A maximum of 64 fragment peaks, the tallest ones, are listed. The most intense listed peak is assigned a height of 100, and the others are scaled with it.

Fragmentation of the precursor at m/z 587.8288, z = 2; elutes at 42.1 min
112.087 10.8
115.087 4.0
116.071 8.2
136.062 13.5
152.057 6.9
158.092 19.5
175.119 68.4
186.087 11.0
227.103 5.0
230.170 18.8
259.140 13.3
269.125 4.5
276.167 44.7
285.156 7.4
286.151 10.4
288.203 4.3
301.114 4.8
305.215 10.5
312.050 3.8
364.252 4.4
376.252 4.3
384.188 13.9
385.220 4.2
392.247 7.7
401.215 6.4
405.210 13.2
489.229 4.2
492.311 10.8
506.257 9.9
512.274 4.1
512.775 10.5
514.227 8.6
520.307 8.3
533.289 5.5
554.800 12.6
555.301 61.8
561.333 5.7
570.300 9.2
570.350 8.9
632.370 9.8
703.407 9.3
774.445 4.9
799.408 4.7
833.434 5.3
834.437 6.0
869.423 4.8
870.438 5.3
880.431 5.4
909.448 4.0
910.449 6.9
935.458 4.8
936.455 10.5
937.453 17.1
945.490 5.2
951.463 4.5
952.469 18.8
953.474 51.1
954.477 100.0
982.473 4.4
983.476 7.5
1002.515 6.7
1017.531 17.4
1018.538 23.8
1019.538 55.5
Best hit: [TMTpro]-AGGAAAAPER
Chance of being right: 99%
Mods: a TMTpro tag on the N-terminus
Intensity explained: 20%
Backbone bonds with an ion: 6 of 9
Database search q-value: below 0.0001
Protein match: Protein mono-ADP-ribosyltransferase PARP12 (PARP12, Q9H0J9)
Location: 55-64
Order not fixed by the main ion series: G2-A4, P8-E9
Labelled peaks: Imm-R-NH3 at 112.087; y1-NH3 at 158.092; y1 at 175.119; y2-H2O at 286.151; whole tag at 305.215; b1 at 376.252; y3-NH3 at 384.188; y3 at 401.215; b4 at 561.333; b5 at 632.370; b6 at 703.407; b7 at 774.445; y9 at 799.408

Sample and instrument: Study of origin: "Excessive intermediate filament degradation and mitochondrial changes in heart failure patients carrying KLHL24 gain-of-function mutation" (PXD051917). Sample source (organism): Homo sapiens. Digestion enzyme: trypsin. Recorded with HCD fragmentation (instrument: Orbitrap Exploris 480).